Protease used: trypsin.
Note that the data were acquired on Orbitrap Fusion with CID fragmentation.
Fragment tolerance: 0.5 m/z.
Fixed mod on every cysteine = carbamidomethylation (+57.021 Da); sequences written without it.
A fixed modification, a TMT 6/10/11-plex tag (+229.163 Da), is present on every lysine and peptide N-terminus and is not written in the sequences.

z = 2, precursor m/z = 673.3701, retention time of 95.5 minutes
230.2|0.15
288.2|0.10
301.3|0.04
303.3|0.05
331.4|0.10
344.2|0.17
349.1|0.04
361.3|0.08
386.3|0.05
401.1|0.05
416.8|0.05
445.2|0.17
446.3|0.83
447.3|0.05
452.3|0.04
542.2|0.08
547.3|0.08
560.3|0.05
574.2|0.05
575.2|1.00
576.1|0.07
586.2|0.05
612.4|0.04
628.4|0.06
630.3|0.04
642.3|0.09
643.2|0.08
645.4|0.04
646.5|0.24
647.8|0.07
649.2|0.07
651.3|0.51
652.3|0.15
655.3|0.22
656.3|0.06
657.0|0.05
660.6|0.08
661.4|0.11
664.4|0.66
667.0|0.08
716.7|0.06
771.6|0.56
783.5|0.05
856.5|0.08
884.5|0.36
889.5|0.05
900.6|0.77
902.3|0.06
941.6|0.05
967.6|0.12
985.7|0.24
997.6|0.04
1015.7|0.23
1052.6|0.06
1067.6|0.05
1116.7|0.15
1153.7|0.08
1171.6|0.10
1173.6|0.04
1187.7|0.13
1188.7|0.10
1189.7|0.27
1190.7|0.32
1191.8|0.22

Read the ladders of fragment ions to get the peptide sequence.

Since the precursor at m/z 673.3701 has charge 2+, its neutral mass is 1344.726 Da.

y series, reading in from the C-terminus, initial value water plus a proton (19.018):
y2 361.3: +342.3 = a gap that may be R + W (this step gives no order)
y(n) 771.6: +410.3 = residues not identified by this step
y(n) 900.6: +129.0 = E
y(n) 1015.7: +115.1 = D
From the end of the y ladder to the whole peptide (MH+): 330.0 = T with the terminal +229.16

For the b series, read from the N-terminus and start from a proton (1.007):
b1 331.4: +330.4 = T with the terminal +229.16
b2 446.3: +114.9 = D
b(n) 884.5: +438.2 = residues not identified by this step
b(n) 985.7: +101.2 = T
b(n) 1171.6: +185.9 = W
Mass difference, last b ion to MH+ minus H2O: 156.1 = R

The complement of y 771.6 lies 309.4 from b 884.5: residues not identified by this step

Combined: TDE(309.4 Da)TWR. These steps give only the mass of each gap.

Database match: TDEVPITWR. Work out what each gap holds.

VPI accounts for the 309.4 gap (calc. 309.205).
The peptide's calculated mass is 1344.724 Da.

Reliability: firm, 99%
Peak assignments: y4++ at 288.2, a1 at 303.3, b1 at 331.4, y2-NH3 at 344.2, y2 at 361.3, y3-NH3 at 445.2, b2 at 446.3, b2 isotope at 447.3, a3 at 547.3, y4 or b3 at 575.2, a4 at 646.5, y5-NH3 at 655.3, parent-H2O++ at 664.4, y6 at 771.6, a6 at 856.5, b6 at 884.5, y7 at 900.6, b7-H2O at 967.6, b7 at 985.7, y8-H2O at 997.6, y8 at 1015.7, b8-H2O at 1153.7, b8 at 1171.6